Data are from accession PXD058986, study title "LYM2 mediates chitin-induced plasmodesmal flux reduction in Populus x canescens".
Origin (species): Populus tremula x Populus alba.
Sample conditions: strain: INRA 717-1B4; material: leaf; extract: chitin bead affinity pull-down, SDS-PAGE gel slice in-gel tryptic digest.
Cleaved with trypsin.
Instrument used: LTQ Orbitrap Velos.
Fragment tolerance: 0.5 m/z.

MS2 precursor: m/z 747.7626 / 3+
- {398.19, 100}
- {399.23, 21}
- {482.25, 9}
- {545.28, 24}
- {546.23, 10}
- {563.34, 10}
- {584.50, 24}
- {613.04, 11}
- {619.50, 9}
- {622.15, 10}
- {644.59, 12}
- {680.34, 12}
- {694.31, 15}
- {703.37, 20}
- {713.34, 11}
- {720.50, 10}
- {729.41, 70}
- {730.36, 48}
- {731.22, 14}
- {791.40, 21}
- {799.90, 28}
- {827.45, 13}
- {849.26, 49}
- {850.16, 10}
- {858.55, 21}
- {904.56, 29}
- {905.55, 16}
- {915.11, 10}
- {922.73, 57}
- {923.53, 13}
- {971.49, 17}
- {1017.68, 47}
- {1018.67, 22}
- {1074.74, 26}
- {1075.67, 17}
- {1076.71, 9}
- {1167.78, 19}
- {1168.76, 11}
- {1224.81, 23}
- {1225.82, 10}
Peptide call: NLGH[+57.0215]IAQIIGPVLDVVFPPGK
Chance of being right: 0.20
Lower-ranked matches: [+57.0215]-NLGHIAQIIGPVLDVVFPPGK (prob. 0.15)
These differ only in where the modification sits.
Neutral mass: 2240.266 Da
Identified fragments for the leading candidate: 398.19 y4, 399.23 y4 isotope, 545.28 y5, 546.23 y5 isotope, 584.50 y11++, 613.04 y12++, 644.59 y6, 791.40 b7, 799.90 b15++, 849.26 b16++, 858.55 y8, 904.56 b8, 905.55 b8 isotope, 922.73 b17++, 971.49 y9 or b18++, 1017.68 b9, 1018.67 b9 isotope, 1074.74 b10, 1075.67 b10 isotope, 1167.78 y11, 1168.76 y11 isotope, 1224.81 y12, 1225.82 y12 isotope